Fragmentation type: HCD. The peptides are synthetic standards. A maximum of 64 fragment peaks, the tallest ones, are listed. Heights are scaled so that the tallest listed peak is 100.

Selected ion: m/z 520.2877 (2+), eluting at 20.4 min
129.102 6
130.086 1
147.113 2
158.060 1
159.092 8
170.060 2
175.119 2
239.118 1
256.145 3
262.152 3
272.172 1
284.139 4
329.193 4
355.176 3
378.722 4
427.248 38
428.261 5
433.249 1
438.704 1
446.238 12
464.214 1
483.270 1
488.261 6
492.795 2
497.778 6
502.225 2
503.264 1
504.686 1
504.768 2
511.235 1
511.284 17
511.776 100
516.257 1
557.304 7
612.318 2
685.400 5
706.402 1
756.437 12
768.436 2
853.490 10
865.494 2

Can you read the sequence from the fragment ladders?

Precursor m/z 520.2877, charge 2+, neutral mass 1038.561 Da.

y fragments, read from the C-terminus, starting with one water and one proton (19.018):
y1 175.119: +156.101 = R
y2 272.172: +97.053 = P
y3 329.193: +57.021 = G
y4 428.261: +99.068 = V
y5 557.304: +129.043 = E
y6 685.400: +128.096 = K
y7 756.437: +71.037 = A
y8 853.490: +97.053 = P
MH+ - last y ion: 186.08 = W

b series, N-terminal end first, starting from the mass of a proton (1.007):
b2 284.139: +283.132 = a gap that fits P + W (order open)
b3 355.176: +71.037 = A
b4 483.270: +128.094 = K
b5 612.318: +129.048 = E

Match = WPAKEVGPR, mass (calc.) = 1038.561 Da.

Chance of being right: 99%
Interpreted peaks:
159.092	immonium W
175.119	y1
256.145	a2
272.172	y2
284.139	b2
329.193	y3
355.176	b3
378.722	y7++
427.248	y8++
428.261	y4
483.270	b4
511.284	precursor-H2O++
511.776	precursor-NH3++
557.304	y5
612.318	b5
685.400	y6
756.437	y7
853.490	y8